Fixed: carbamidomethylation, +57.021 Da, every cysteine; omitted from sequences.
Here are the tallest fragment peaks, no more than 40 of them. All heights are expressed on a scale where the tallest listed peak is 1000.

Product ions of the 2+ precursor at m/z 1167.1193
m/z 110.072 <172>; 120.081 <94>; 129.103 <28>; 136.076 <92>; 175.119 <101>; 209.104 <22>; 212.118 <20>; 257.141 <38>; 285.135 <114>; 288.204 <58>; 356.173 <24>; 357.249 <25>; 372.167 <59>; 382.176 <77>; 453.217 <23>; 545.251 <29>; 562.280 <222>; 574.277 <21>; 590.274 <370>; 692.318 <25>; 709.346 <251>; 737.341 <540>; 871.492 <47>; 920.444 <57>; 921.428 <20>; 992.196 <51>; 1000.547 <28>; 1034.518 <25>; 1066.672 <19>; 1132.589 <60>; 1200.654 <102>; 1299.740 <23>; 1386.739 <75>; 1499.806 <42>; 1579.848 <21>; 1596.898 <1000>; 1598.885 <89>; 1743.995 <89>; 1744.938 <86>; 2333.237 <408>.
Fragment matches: immonium H 110.072 | immonium F 120.081 | immonium Y 136.076 | y1 175.119 | internal-AH 209.104 | internal-HF-CO 257.141 | internal-HF 285.135 | y2 288.204 | internal-AHF 356.173 | internal-YAH 372.167 | b3 382.176 | b4 453.217 | a5 562.280 | b5 590.274 | a6 709.346 | b6 737.341 | y7 871.492 | y8 1000.547 | b9 1034.518 | y10 1200.654 | y11 1299.740 | y12 1386.739 | y14-NH3 1579.848 | y14 1596.898 | y15 1743.995 | parent 2333.237
Sequence: FAYAHFPISVTVENQLVEIR
Confidence: 0.99
Mods: none; Precursor mass error: +1.1 ppm; Cleavages seen: 11 of 19; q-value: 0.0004

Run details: The sample material stems from Trypanosoma brucei. Sample conditions: material: cells; time: bloodstream form. Proteins were cut into peptides with trypsin. Instrument = Q Exactive. Fragment peaks have been charge-reduced to 1+ wherever their charge could be determined.